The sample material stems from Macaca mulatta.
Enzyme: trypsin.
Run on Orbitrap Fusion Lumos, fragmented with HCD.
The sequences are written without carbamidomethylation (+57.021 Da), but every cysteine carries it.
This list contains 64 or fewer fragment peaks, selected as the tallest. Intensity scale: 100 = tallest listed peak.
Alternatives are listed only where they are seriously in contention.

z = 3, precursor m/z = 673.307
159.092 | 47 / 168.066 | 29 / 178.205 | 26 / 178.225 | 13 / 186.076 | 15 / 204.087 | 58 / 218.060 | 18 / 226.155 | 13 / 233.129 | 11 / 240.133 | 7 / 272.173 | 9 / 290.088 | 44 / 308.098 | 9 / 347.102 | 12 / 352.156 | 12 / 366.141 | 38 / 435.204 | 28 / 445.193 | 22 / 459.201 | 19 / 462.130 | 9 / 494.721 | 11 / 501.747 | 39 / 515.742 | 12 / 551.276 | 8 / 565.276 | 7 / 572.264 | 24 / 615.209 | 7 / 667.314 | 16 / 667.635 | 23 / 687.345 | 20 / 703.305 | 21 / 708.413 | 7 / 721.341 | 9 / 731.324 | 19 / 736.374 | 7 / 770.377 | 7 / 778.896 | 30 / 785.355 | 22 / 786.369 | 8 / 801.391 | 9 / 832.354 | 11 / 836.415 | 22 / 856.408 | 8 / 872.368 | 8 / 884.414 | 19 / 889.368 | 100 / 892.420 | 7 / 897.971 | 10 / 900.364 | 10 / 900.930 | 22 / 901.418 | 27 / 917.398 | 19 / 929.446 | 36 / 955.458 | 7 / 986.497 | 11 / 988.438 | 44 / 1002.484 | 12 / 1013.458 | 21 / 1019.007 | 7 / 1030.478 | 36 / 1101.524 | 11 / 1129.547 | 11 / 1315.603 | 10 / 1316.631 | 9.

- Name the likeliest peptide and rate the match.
  CGEDLRWLVGEMHCQK - 99%

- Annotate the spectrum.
  159.092,immonium W
218.060,b2
347.102,b3
352.156,y5(2+)
435.204,y3
445.193,y7(2+)
459.201,b7(2+)
462.130,b4
494.721,y8(2+)
515.742,b8(2+)
565.276,b9(2+)
572.264,y4
667.314,prec-H2O(3+)
667.635,prec-NH3(3+)
703.305,y5
731.324,b6
770.377,y12-NH3(2+)
778.896,y12(2+)
832.354,y6
836.415,y13(2+)
872.368,b14(2+)
889.368,y7
892.420,y14-NH3(2+)
900.364,b7-NH3
900.930,y14(2+)
917.398,b7
929.446,y15(2+)
988.438,y8
1002.484,a8
1013.458,b8-NH3
1030.478,b8
1101.524,y9
1129.547,b9
1315.603,b11